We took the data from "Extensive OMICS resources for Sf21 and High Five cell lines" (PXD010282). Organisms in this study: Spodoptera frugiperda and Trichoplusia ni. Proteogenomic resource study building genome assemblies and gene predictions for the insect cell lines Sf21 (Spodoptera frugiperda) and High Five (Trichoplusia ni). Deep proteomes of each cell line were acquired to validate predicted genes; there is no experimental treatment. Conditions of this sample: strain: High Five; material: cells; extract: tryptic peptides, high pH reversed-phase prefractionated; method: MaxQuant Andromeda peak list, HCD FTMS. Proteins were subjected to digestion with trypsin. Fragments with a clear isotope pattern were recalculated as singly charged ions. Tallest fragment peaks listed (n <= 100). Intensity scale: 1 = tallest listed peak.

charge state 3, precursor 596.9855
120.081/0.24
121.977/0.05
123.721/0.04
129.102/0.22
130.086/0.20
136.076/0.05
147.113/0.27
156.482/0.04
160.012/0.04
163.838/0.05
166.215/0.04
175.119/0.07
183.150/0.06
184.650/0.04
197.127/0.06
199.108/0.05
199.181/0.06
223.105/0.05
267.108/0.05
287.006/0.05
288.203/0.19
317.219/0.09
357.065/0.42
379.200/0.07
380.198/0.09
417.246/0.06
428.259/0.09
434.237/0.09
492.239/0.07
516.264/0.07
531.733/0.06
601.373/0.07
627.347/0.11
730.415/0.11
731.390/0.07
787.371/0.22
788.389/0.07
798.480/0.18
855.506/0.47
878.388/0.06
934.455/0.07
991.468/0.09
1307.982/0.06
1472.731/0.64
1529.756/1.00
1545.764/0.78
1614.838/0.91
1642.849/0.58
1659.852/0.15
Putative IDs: {"LLREDC(cam)FGPIRDGIK": "very strong, 99%"}
Modified residues: carbamidomethylation on C6
Elemental formula: C78H129N23O23S
Monoisotopic mass: 1787.9352 Da
Precursor mass error: -0.3 ppm
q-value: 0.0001
Observed mass: 1787.935 Da
Stretches of unproven order: L1-D5, P9-D12
Assigned peaks: 120.081 [Imm-F], 129.102 [y1-H2O+], 130.086 [y1-NH3+], 147.113 [y1+], 199.181 [a2+], 317.219 [y3+], 428.259 [y8++], 627.347 [b5+], 787.371 [b6+], 798.480 [y7+], 855.506 [y8+], 934.455 [b7+], 991.468 [b8+], 1472.731 [b12+], 1529.756 [b13+], 1545.764 [y13-NH3+], 1614.838 [a14+], 1642.849 [b14+]